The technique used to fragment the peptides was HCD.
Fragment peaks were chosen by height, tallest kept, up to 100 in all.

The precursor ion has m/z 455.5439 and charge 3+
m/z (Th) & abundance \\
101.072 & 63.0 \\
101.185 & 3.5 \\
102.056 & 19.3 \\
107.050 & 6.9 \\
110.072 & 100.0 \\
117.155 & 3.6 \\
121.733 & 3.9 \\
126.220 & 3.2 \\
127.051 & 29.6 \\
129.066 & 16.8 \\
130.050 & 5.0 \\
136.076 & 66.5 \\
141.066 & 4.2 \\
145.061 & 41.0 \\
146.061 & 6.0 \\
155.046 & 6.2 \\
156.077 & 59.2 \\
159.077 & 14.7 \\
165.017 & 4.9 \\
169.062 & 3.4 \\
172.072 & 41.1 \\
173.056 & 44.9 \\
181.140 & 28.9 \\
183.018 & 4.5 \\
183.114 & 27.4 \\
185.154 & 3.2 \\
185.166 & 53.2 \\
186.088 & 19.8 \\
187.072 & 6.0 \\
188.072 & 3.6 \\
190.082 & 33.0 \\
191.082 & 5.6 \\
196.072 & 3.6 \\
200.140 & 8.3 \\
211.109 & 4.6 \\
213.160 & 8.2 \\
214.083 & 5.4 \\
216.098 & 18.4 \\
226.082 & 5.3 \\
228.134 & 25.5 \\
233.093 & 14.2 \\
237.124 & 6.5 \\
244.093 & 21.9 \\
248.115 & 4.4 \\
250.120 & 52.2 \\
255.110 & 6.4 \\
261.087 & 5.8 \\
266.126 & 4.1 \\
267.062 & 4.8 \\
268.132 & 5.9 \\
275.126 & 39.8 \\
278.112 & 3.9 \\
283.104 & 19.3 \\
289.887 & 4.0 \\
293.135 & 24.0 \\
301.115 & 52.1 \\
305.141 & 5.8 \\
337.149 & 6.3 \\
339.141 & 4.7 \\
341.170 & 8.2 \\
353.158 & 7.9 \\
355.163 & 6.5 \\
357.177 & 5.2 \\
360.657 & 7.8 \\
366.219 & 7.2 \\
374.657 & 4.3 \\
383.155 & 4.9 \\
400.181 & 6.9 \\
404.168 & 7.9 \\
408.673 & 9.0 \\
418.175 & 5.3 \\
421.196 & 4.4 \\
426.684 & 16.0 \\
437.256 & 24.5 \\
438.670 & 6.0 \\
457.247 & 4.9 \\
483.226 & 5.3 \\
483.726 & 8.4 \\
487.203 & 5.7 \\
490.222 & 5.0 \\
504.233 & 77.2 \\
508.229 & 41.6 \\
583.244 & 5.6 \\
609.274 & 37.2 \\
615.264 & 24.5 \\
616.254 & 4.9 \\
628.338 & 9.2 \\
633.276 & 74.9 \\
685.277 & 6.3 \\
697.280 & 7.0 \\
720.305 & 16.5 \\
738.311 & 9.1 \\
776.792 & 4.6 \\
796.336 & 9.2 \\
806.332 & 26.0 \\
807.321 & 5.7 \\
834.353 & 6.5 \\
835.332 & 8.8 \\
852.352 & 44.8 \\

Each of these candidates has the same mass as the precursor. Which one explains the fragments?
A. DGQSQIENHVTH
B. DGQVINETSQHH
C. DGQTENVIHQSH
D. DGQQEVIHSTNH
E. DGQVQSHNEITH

Selected: B, DGQVINETSQHH. Matches among the b and y ions: 4 for A, 13 for B, 5 for C, 4 for D and 7 for E.

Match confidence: very strong
Fragment assignments: {"immonium Q": 101.072, "immonium E": 102.056, "immonium H": 110.072, "a2+": 145.061, "b2-H2O+": 155.046, "y1+": 156.077, "b2+": 173.056, "y2-H2O+": 275.126, "b3-H2O+": 283.104, "y2+": 293.135, "b3+": 301.115, "y5++": 305.141, "internal-SQH": 353.158, "internal-INE": 357.177, "y6-H2O++": 360.657, "b4-NH3+": 383.155, "b4+": 400.181, "y3-NH3+": 404.168, "y7-NH3++": 418.175, "y3+": 421.196, "y7++": 426.684, "y8++": 483.226, "y4-H2O+": 490.222, "y4+": 508.229, "y5+": 609.274, "y6-H2O+": 720.305, "y6+": 738.311, "y7-H2O+": 834.353, "y7-NH3+": 835.332, "y7+": 852.352}